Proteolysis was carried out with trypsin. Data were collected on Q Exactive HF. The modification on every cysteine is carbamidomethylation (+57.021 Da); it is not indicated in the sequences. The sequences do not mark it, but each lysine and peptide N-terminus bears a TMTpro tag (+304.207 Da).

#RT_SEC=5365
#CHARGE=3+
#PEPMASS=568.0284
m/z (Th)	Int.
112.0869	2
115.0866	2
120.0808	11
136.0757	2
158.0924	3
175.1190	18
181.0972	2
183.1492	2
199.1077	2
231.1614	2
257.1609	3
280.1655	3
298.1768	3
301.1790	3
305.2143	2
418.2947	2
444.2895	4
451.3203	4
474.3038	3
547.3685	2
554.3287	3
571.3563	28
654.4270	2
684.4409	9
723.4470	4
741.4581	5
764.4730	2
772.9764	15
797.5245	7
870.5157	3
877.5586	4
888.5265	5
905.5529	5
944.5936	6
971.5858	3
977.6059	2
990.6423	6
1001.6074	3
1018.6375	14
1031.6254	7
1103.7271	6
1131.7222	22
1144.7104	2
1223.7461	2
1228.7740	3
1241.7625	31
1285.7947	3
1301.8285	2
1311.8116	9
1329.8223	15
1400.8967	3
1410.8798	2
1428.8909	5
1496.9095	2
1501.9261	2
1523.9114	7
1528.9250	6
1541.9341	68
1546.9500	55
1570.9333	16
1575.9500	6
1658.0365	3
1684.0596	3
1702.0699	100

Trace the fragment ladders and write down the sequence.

The precursor has m/z 568.0284 and charge 3+, which gives a neutral mass of 1701.063 Da.

y series | from C-terminus | start H2O + H+ (19.018):
y1 175.1190: +156.1012 = R
y 474.3038: +299.1848 = an open gap
y 571.3563: +97.0525 = P
y 684.4409: +113.0846 = L/I
y 797.5245: +113.0836 = L/I
y 944.5936: +147.0691 = F
y 1031.6254: +87.0318 = S
y 1144.7104: +113.0850 = L/I
y 1241.7625: +97.0521 = P
Difference between MH+ and the last y ion: 460.31 = R with the terminal +304.21

b series from the N-terminal end, starting value H+ (1.007):
b 905.5529: +904.5456 = an open gap
b 1018.6375: +113.0846 = L/I
b 1131.7222: +113.0847 = L/I
b 1228.7740: +97.0518 = P
b 1329.8223: +101.0483 = T
b 1428.8909: +99.0686 = V
Step from the final b ion to the whole peptide (MH+ - H2O): 255.17 = a gap, perhaps R + V

From b 1428.8909, y 175.1190 and the neutral mass: 99.07 = V

matched_peptide = RPLSFLLPTVVR; calculated_mass = 1701.063 Da. The ladders do not distinguish L from I.

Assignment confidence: firm, 99%
Peak identities:
  112.0869 imm. R-NH3
  120.0808 imm. F
  158.0924 y1-NH3
  175.1190 y1
  231.1614 b1^2
  257.1609 y2-NH3
  280.1655 int. PLS-H2O
  298.1768 int. PLS
  305.2143 tag ion
  474.3038 y4
  554.3287 y5-NH3
  571.3563 y5
  654.4270 b3-NH3
  684.4409 y6
  741.4581 b4-NH3
  797.5245 y7
  877.5586 a5
  888.5265 b5-NH3
  905.5529 b5
  944.5936 y8
  990.6423 a6
  1001.6074 b6-NH3
  1018.6375 b6
  1031.6254 y9
  1103.7271 a7
  1131.7222 b7
  1144.7104 y10
  1223.7461 y11-H2O
  1228.7740 b8
  1241.7625 y11
  1301.8285 a9
  1311.8116 b9-H2O
  1329.8223 b9
  1400.8967 a10
  1410.8798 b10-H2O
  1428.8909 b10
  1702.0699 p